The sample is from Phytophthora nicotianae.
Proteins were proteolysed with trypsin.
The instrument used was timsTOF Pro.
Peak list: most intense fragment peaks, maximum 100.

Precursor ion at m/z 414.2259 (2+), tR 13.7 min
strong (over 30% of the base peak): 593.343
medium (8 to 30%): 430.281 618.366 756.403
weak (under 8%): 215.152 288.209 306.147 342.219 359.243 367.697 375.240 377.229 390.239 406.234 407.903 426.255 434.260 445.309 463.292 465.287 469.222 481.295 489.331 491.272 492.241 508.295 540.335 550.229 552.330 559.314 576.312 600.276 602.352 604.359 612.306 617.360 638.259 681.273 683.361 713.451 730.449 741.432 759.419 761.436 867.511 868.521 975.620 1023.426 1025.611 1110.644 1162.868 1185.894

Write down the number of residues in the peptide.
Residues: 7.

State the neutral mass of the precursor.
By the relation M = (m/z − 1.00728) × 2, M is 826.437 Da.

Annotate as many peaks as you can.
y3 +ALR 359.24; y4 +A 430.28; y5 +Y 593.34; y6 +Y 756.40; y3-NH3 342.22; y5-NH3 576.31; int(YAA) 306.15

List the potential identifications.
AYYAALR [fairly confident, 95%]

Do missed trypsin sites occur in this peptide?
Zero.

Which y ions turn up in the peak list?
y3, y4, y5 and y6.

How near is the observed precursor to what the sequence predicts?
Against the calculated m/z of 414.2241, the error is +4.2 ppm.